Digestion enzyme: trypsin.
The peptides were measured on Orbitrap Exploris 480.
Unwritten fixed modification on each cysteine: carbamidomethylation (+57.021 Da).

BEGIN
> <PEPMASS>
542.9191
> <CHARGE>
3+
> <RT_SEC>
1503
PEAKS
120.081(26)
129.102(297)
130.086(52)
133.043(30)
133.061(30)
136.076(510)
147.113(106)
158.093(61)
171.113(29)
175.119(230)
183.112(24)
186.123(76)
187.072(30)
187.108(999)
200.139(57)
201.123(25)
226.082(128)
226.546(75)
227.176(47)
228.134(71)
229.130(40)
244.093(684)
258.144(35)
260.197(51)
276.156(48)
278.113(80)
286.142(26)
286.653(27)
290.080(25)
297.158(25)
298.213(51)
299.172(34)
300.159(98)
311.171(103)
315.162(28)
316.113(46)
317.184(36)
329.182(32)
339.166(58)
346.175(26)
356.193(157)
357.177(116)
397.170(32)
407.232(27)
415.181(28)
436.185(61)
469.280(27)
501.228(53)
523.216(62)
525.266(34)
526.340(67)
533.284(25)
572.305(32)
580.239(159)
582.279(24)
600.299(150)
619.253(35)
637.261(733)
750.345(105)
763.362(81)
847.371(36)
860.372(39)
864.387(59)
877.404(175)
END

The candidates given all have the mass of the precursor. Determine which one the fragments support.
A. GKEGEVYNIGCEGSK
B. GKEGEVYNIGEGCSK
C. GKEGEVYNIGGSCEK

Select C (GKEGEVYNIGGSCEK).

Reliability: very high
Ion assignments: 147.113 y1, 276.156 y2, 436.185 y3, 523.216 y4, 580.239 y5, 637.261 y6, 750.345 y7, 864.387 y8, 186.123 b2, 315.162 b3, 501.228 b5, 600.299 b6, 763.362 b7, 877.404 b8, 129.102 y1-H2O, 130.086 y1-NH3, 258.144 y2-H2O, 619.253 y6-H2O, 297.158 b3-H2O, 860.372 b8-NH3, 572.305 a6, 228.134 int IGG, 286.142 int GEV, 316.113 int EGE, 415.181 int EGEV, 133.043 C(cam) immonium, 136.076 Y immonium